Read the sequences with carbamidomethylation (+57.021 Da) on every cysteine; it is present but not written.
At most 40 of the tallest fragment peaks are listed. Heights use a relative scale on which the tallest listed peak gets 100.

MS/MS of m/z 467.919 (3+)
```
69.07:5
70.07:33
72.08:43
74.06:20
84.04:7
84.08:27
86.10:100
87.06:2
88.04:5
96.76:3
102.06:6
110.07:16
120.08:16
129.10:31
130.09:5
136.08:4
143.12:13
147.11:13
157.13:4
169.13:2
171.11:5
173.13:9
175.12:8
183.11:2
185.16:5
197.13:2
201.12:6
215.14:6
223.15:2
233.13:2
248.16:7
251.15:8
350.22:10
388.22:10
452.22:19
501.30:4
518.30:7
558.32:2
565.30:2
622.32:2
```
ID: VLHITDTGIGM(ox)TK, probability 99%
Elemental formula: C60H104N16O20S | Calculated mass: 1400.7334 Da | Matched intensity: 75% | Bonds covered: 6 of 12 | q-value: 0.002 | Source protein: Histidine kinase/HSP90-like ATPase domain-containing protein (TRIADDRAFT_64388, B3SC78) | Precursor neutral mass: 1400.735 Da | Order taken from the database: V1-H3, I4-T7, G10-M11
Ions assigned:
```
69.07:5 "?"
70.07:33 "?"
72.08:43 "immonium V"
74.06:20 "y(1)(2+)"
84.04:7 "?"
84.08:27 "immonium K-17"
86.10:100 "immonium L/I"
87.06:2 "?"
88.04:5 "immonium D"
96.76:3 "?"
102.06:6 "?"
110.07:16 "immonium H"
120.08:16 "?"
129.10:31 "y(1)-18"
130.09:5 "y(1)-17"
136.08:4 "?"
143.12:13 "int(GI-28)"
147.11:13 "y(1)"
157.13:4 "?"
169.13:2 "?"
171.11:5 "int(GI)"
173.13:9 "?"
175.12:8 "?"
183.11:2 "?"
185.16:5 "a(2)"
197.13:2 "int(IT-18)"
201.12:6 "?"
215.14:6 "int(IT)"
223.15:2 "int(LH-28)"
233.13:2 "?"
248.16:7 "y(2)"
251.15:8 "int(LH)"
350.22:10 "b(3)"
388.22:10 "y(4)-64"
452.22:19 "y(4)"
501.30:4 "y(5)-64"
518.30:7 "?"
558.32:2 "y(6)-64"
565.30:2 "y(5)"
622.32:2 "y(6)"
```

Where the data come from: Species: Trichoplax sp. H2. Recorded for this sample: material: whole animals. enzyme=trypsin. The peptide ions were fragmented by HCD; the mass spectrometer was Q Exactive.